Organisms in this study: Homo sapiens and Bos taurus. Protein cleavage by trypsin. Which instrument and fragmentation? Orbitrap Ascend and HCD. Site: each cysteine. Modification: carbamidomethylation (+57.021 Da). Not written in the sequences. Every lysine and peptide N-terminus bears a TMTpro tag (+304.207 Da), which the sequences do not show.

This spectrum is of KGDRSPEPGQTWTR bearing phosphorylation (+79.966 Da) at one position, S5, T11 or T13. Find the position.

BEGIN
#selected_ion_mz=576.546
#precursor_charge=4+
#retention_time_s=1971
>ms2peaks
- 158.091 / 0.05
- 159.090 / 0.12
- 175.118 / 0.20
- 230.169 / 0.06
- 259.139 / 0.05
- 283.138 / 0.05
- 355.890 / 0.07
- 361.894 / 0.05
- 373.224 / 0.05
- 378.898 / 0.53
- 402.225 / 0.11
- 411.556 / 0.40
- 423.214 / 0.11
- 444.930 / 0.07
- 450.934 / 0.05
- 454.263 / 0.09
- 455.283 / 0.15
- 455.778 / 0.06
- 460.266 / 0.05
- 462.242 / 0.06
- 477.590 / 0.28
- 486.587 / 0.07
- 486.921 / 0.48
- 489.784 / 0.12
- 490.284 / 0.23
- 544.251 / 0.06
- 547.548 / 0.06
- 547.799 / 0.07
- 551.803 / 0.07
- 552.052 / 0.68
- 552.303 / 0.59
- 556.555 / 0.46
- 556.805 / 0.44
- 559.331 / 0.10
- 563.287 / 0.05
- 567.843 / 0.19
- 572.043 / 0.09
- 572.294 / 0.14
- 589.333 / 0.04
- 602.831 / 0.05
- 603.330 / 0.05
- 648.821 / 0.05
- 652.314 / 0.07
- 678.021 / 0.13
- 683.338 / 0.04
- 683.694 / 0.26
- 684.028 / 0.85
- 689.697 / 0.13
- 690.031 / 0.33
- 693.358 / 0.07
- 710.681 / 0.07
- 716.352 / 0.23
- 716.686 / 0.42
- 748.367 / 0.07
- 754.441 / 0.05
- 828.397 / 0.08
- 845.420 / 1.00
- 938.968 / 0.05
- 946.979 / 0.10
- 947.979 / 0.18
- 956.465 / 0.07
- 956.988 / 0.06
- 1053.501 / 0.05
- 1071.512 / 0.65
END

b7^3 at 486.921, y7 at 845.420 and y9 at 1071.512: consistent with S5, not with T11. The evidence from b7^3 at 486.921, y7 at 845.420 and y9 at 1071.512 fits S5 and not T13. The modification resides on S5; written in full, KGDRS(+79.97)PEPGQTWTR.

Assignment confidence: 0.99
Peak annotations:
845.420 y7
552.052 parent-98^4
1071.512 y9
552.303 parent-98^4 M+1
486.921 b7^3
411.556 b5^3
175.118 y1
567.843 b5-98^2
455.283 b3^2
572.294 parent-17^4
159.090 imm. W
423.214 y7^2
572.043 parent-18^4
828.397 y7-17
748.367 y6
355.890 b4^3
462.242 y3
158.091 y1-17
1053.501 y9-18
259.139 y2-17
563.287 y4
283.138 PGQ internal
648.821 y11-98^2